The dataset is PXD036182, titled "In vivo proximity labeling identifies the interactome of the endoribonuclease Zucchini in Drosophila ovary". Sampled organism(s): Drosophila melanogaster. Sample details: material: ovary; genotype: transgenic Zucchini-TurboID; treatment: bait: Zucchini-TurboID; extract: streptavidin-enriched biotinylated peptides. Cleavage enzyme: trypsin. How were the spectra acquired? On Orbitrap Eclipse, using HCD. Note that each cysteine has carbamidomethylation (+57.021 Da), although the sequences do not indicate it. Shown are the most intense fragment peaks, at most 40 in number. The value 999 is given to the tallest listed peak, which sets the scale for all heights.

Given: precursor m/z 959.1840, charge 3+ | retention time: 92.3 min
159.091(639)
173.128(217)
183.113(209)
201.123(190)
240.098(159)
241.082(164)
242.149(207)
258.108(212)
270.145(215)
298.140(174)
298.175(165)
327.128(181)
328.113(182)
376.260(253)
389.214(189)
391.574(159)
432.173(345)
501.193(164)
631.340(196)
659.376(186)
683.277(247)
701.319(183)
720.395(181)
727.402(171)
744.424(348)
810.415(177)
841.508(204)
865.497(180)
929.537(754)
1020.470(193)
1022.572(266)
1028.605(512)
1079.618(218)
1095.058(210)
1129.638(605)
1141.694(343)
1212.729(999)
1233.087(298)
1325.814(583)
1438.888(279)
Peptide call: SSQESVTLESFNQLLAIVGKLELNQK (probable, 90%)
Modified residues: none
Bond coverage: 12 of 25
Organism: Drosophila melanogaster
Fragment assignments:
* 1212.73 = y11
* 929.54 = y8
* 1129.64 = y20^2
* 1325.81 = y12
* 1028.61 = y9
* 744.42 = y6
* 432.17 = b4
* 1141.69 = y10
* 1438.89 = y13
* 1022.57 = y18^2
* 173.13 = int. VT-CO
* 258.11 = int. QE
* 183.11 = int. VT-H2O
* 242.15 = int. QL
* 631.34 = y5
* 201.12 = int. VT
* 389.21 = y3
* 727.40 = y6-NH3
* 501.19 = b5-H2O
* 240.10 = int. QE-H2O